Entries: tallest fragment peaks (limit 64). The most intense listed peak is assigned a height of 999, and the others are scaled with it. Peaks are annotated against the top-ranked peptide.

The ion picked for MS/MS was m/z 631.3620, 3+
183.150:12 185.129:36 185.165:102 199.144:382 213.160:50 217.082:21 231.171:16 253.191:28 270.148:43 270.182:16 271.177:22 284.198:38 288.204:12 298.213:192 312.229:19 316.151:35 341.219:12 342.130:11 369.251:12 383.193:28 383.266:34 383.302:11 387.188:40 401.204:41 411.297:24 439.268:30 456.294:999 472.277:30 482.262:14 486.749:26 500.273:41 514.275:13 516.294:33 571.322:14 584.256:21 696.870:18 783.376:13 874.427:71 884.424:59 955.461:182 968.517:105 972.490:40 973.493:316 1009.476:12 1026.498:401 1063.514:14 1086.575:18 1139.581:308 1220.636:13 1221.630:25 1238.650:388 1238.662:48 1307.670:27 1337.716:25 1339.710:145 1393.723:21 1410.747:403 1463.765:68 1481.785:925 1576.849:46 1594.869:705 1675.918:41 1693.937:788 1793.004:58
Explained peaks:
y(4)	456.294
y(14)	1481.785
y(16)	1693.937
y(15)	1594.869
y(13)	1410.747
b(2)	199.144
b(3)	298.213
y(12)	1339.710
y(9)	968.517
int. VI-CO	185.165
y(14)-H2O	1463.765
y(17)	1793.004
int. VI	213.160
y(11)	1238.662
y(15)-H2O	1576.849
y(16)-H2O	1675.918
int. VIA	284.198
int. IA	185.129
int. VVIA	383.266
y(4)-NH3	439.268
int. VDPA	383.193
y(11)-NH3	1221.630
b(4)	411.297
y(2)-NH3	271.177
y(13)-NH3	1393.723
int. VVI	312.229
y(13)-H2O 2+	696.870
y(5)	571.322
y(2)	288.204
a(4)	383.302
Putative peptide: VVVIAATNRPNSVDPALR [very strong]
Calculated monoisotopic mass: 1891.0639 Da
Precursor error: +0.1 ppm
Explained intensity: 70%
Cleavages seen: 11 of 17
Source protein: ATPase family gene 2 protein (AFG2, P32794)
Measured neutral mass: 1891.064 Da
Order not shown by the fragments: N8-R9, P10-V13, P15-A16, L17-R18

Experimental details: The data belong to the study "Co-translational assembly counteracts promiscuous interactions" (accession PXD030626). Taxonomy: Saccharomyces cerevisiae. enzyme=trypsin. The peptides were measured on Orbitrap Fusion Lumos. Fragment peaks have been charge-reduced to 1+ wherever their charge could be determined.